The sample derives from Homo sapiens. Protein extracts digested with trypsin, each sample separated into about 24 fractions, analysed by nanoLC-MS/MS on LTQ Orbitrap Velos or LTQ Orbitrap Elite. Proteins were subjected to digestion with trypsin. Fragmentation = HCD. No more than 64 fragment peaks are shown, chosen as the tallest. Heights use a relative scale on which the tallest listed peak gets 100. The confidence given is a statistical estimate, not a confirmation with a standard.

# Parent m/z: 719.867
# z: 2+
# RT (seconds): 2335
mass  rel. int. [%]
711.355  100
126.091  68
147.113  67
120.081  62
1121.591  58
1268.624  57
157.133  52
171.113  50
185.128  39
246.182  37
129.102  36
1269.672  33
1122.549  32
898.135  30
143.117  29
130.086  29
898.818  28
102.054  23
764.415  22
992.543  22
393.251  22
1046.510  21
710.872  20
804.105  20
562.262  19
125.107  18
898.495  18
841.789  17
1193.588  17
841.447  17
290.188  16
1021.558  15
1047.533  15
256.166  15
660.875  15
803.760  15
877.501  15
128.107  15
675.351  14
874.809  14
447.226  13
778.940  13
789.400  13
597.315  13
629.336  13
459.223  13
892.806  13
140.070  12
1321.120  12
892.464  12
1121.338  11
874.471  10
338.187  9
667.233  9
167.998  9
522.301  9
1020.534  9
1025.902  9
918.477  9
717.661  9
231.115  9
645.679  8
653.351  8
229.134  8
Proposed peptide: [Acetyl]-KFEDINQEFVK
Probability correct: 99%
Mods: acetylation on the N-terminus | Explained intensity: 41% | Backbone bonds with an ion: 7 of 10 | Taxon: Homo sapiens
Ions assigned:
147.113  y1 +K
246.182  y2 +V
393.251  y3 +F
522.301  y4 +E
1268.624  y10
171.113  b1 +[Acetyl]-K
447.226  b3 +FE
562.262  b4 +D
459.223  b7++ +INQ
129.102  y1-H2O
130.086  y1-NH3
143.117  a1
290.188  a2
710.872  p-H2O++
711.355  p-NH3++
102.054  immonium E
120.081  immonium F